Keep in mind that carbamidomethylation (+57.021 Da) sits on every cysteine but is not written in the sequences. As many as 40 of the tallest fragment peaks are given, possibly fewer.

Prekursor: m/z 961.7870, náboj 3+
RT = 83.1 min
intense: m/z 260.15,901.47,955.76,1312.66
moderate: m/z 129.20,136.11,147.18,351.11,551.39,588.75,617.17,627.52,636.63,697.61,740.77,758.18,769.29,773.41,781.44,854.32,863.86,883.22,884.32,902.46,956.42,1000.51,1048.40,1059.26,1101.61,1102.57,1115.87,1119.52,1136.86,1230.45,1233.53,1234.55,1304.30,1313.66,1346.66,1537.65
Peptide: [Gln->pyro-Glu]-QLAMGQHQGNAGGLGSYETVQHFNDIK - confident
Precursor error: -0.5 ppm; Intensity explained: 78%; Bonds covered: 15 of 26; Protein match: Protein ERGIC-53 precursor (lman1, A0AB13A3S9); Location: 407-433; Protein's organism: Danio rerio; Observed mass: 2882.339 Da; Order taken from the database: Q1-A3, M4-Q6, H7-N10, Y17-E18, H22-D25
Marked peaks: y1-18 = 129.20, immonium Y = 136.11, y1 = 147.18, y2 = 260.15, b12^2+ = 588.75, b13^2+ = 617.17, y11^2+ = 697.61, y12^2+ = 740.77, y21^3+ = 758.18, y13^2+ = 769.29, y6 = 773.41, y15^2+ = 854.32, y24^3+ = 863.86, y16^2+ or b18-18^2+ = 883.22, y7 = 901.47, y7 M+1 = 902.46, precursor-18^3+ = 955.76, y8 = 1000.51, b10 = 1048.40, y20-18^2+ = 1059.26, y9 = 1101.61, y9 M+1 = 1102.57, b11 = 1119.52, y21^2+ = 1136.86, b13 = 1233.53, b13 M+1 = 1234.55, b25^2+ = 1312.66, b14 = 1346.66, y13 = 1537.65

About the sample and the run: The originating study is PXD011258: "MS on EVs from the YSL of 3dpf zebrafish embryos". Sample organism: Danio rerio. Recorded for this sample: material: extracellular vesicles. Digestion enzyme: trypsin. Precursors were fragmented using HCD; instrument: LTQ Orbitrap. Low-resolution MS/MS; allow 0.5 m/z on fragment masses.